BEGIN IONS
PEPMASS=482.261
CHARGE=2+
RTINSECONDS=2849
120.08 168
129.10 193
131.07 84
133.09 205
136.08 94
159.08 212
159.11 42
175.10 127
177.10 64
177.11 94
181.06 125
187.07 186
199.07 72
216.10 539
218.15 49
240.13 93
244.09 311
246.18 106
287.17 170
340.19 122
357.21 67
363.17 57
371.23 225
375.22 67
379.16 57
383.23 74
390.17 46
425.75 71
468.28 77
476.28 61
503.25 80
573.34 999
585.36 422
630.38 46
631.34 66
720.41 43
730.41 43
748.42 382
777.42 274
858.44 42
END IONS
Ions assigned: [(246.18, "y2"), (375.22, "y3"), (585.36, "y5"), (748.42, "y6"), (216.10, "b2"), (379.16, "b3"), (357.21, "y3-H2O"), (730.41, "y6-H2O"), (199.07, "b2-NH3"), (340.19, "int(PLE)"), (371.23, "int(LEK)"), (468.28, "int(PLEK)"), (503.25, "int(YPLE)"), (136.08, "imm Y")]
Potential peptides:
1. SQYPLEKV, probability 0.98
Calculated mass: 962.5073 Da; Intensity explained: 38%; Cleavages seen: 4 of 7; Protein: Quinone oxidoreductase (CRYZ, Q08257); Species: Homo sapiens; Measured neutral mass: 962.507 Da

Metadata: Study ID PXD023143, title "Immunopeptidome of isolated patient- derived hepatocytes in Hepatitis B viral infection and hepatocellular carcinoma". Source species: Homo sapiens. The sample: extract: HLA-I bound peptides (immunoprecipitation). Keep in mind that nobody digested this sample with a protease before measuring it. Acquired on Orbitrap Fusion Lumos with HCD.